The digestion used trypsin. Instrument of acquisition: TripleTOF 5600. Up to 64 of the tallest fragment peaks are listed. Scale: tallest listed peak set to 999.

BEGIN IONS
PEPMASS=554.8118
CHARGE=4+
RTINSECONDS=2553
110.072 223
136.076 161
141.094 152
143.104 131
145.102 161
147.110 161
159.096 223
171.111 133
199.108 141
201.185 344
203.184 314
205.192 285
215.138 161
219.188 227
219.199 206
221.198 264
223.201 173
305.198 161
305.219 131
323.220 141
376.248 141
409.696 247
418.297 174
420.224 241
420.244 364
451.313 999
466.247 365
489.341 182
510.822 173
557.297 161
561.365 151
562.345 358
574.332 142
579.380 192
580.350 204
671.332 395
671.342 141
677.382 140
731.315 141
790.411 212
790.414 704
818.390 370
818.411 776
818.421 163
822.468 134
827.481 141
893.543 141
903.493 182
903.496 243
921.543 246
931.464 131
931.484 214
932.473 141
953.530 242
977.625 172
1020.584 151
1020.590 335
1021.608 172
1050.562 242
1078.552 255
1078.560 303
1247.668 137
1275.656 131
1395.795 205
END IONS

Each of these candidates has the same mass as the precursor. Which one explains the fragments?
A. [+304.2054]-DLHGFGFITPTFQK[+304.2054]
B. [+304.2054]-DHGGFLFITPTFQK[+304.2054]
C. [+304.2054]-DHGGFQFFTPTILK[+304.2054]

The answer is [+304.2054]-DHGGFLFITPTFQK[+304.2054], option B.

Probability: 99%
Fragment matches:
451.313  y1
818.411  b5
790.414  a5
466.247  b6^2+
420.244  b1
562.345  y2-NH3
1078.560  b7
903.496  a6
1050.562  a7
110.072  imm. H
931.484  b6
579.380  y2
557.297  b2
561.365  y2-H2O
671.342  b4
827.481  y4